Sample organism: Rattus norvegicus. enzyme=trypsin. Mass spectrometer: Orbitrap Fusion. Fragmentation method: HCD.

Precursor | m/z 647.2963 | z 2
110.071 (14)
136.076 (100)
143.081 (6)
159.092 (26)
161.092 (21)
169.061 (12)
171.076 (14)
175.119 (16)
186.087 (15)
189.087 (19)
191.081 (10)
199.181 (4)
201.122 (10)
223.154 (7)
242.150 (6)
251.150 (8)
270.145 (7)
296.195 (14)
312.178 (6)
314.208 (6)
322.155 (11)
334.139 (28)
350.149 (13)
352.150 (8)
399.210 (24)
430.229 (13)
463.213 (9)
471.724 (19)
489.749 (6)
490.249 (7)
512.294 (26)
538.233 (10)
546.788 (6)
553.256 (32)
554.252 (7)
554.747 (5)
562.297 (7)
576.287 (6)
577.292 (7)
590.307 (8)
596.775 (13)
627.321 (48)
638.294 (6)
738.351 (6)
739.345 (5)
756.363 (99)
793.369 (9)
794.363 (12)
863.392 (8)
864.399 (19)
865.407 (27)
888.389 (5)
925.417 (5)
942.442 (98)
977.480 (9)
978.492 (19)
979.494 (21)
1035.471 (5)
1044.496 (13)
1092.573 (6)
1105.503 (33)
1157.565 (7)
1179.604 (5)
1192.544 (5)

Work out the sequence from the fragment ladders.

From precursor m/z 647.2963 and charge 2+, the neutral mass comes to 1292.578 Da.

Reading the y ions from the C-terminus, with water plus a proton (19.018) as the start:
y1 175.119: +156.101 = R
y2 312.178: +137.059 = H
y3 399.210: +87.032 = S
y4 512.294: +113.084 = L/I
y5 627.321: +115.027 = D
y6 756.363: +129.042 = E
y7 942.442: +186.079 = W
y8 1105.503: +163.061 = Y
y9 1192.544: +87.041 = S
MH+ exceeds the last y ion by 101.04, corresponding to T

b ions, from the N-terminus, starting at a proton (1.007):
b2 189.087: +188.080 = possibly G + M, or S + T (order not shown)
b3 352.150: +163.063 = Y
b4 538.233: +186.083 = W

TSYWEDISHR matches; calculated mass 1292.579 Da. Telling L from I takes more than these masses.

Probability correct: 99%
Annotated peaks: Imm-H at 110.07; Imm-Y at 136.08; Imm-W at 159.09; a2 at 161.09; b2-H2O at 171.08; y1 at 175.12; b2 at 189.09; internal IS at 201.12; y2 at 312.18; internal YW-CO at 322.16; b3-H2O at 334.14; internal YW at 350.15; b3 at 352.15; y3 at 399.21; y7-NH3 2+ at 463.21; y7 2+ at 471.72; y4 at 512.29; b4 at 538.23; y8 2+ at 553.26; y9 2+ at 596.78; y5 at 627.32; parent-H2O 2+ at 638.29; y6-H2O at 738.35; y6 at 756.36; y7-NH3 at 925.42; y7 at 942.44; y8 at 1105.50; y9 at 1192.54